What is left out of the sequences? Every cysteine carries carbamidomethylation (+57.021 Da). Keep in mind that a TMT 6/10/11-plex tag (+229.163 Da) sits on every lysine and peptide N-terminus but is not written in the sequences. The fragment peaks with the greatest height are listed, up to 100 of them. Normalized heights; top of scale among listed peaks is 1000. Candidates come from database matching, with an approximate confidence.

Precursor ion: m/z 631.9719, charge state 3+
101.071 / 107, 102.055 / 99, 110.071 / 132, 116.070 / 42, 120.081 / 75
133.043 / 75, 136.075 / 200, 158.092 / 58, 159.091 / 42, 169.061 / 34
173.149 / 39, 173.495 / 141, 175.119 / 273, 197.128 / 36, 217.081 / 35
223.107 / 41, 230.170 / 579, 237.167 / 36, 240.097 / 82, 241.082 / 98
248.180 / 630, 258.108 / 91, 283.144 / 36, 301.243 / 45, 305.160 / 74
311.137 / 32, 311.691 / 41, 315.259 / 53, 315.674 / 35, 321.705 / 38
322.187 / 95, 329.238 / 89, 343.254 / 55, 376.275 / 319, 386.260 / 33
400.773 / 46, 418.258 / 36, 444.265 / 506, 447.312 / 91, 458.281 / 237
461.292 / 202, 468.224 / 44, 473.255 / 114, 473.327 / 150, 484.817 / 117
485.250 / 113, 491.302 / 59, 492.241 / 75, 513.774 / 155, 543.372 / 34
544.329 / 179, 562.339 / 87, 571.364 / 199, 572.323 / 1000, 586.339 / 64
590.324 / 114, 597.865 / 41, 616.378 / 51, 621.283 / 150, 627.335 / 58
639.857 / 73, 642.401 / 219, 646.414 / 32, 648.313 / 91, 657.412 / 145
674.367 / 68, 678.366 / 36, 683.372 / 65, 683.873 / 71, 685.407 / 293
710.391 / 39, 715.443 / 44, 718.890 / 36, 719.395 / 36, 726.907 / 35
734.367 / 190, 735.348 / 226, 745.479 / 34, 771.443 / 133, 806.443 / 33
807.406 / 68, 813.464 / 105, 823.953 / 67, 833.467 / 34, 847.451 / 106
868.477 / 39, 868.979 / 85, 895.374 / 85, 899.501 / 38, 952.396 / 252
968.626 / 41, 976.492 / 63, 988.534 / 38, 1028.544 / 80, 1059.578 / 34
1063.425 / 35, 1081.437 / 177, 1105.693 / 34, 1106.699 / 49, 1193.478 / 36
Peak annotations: 175.119 y1 +R, 322.187 y2 +F, 485.250 y3 +Y, 648.313 y4 +Y, 735.348 y5 +S, 895.374 y6 +C, 952.396 y7 +G, 1081.437 y8 +E, 329.238 b1 +V, 444.265 b2 +D, 572.323 b3 +Q, 685.407 b4 +L, 813.464 b5 +Q, 158.092 y1-NH3, 305.160 y2-NH3, 468.224 y3-NH3, 1063.425 y8-H2O, 301.243 a1, 544.329 a3, 657.412 a4, 101.071 imm. Q, 102.055 imm. E, 120.081 imm. F, 133.043 imm. C(cam), 136.075 imm. Y, 230.170 cleaved tag
Plausible peptides:
1. VDQLQEGCSYYFR (prob. 99%)
Modified residues: only the fixed ones
Calculated mass: 1892.8930 Da
Share of listed intensity explained: 45%
Bonds covered: 12 of 12
Measured neutral mass: 1892.894 Da
Residues the ladder does not order: none

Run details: The specimen is from Sus scrofa domesticus. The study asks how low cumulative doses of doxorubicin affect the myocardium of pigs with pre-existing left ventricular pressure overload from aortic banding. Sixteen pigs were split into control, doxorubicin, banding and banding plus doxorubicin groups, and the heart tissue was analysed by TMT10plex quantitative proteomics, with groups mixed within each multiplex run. Experimental condition: strain: Large White; material: myocardial tissue. The peptides result from digestion with trypsin. Recorded with HCD fragmentation (instrument: Orbitrap Fusion).